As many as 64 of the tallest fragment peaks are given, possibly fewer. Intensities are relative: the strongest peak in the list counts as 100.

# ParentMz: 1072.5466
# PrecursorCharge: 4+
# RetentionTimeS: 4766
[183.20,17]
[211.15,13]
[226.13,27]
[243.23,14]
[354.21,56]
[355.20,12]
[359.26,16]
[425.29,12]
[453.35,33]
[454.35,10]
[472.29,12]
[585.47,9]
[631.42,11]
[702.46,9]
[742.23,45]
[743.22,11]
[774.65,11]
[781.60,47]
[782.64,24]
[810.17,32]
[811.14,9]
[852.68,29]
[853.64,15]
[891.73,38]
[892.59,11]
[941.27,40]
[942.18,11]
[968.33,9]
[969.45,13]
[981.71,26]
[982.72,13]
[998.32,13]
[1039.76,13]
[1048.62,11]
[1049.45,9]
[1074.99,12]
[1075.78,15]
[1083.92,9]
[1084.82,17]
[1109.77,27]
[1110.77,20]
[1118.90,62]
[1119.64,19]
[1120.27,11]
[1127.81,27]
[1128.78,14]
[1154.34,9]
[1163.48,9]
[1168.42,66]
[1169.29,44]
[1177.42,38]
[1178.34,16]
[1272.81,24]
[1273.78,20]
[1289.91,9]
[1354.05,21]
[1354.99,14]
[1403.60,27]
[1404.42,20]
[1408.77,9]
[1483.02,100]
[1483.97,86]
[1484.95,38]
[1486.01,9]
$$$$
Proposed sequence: TQAGETDYRTHTSVAYVGGTASVPQQVPIYQEAPVILSPR [99%]
Modifications: none | Elemental formula: C189H296N52O62 | Share of listed intensity explained: 63% | Cleavages seen: 19 of 39 | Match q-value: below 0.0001 | Protein match: Alveolin domain containing intermediate filament IMC14 (ALV9, A0A125YGR4) | Location: 605-644 | Species: Toxoplasma gondii | Precursor neutral mass: 4286.157 Da | Residues the ladder does not order: T1-V14, A21-S22, P24-Q25, P28-I29, P34-V35, S38-R40
Ion assignments:
y13	1483.02
y13+i	1483.97
b23-H2O^2	1168.42
b22-H2O^2	1118.90
y7	781.60
y13^2	742.23
b17^2	941.27
b16^2	891.73
b23^2	1177.42
b15^2	810.17
y8	852.68
y10	1109.77
b27^2	1403.60
b22^2	1127.81
y9	981.71
y7+i	782.64
y11	1272.81
b26^2	1354.05
y10+i	1110.77
y11+i	1273.78
y3	359.26
y8+i	853.64
b20-H2O^2	1039.76
y9+i	982.72
b19^2	998.32
y4	472.29
b14^2	774.65
b20^2	1048.62
y5	585.47
b25^2	1289.91
y17^2 or b28^3	968.33

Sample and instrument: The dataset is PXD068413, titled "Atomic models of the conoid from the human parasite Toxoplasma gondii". Source species: Toxoplasma gondii. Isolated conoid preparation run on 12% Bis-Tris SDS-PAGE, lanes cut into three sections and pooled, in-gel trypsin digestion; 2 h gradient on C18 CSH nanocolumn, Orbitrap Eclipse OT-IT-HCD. The peptides result from digestion with trypsin. Note that the instrument was Orbitrap Eclipse. Fragments were measured at unit resolution, so match them within 0.5 m/z.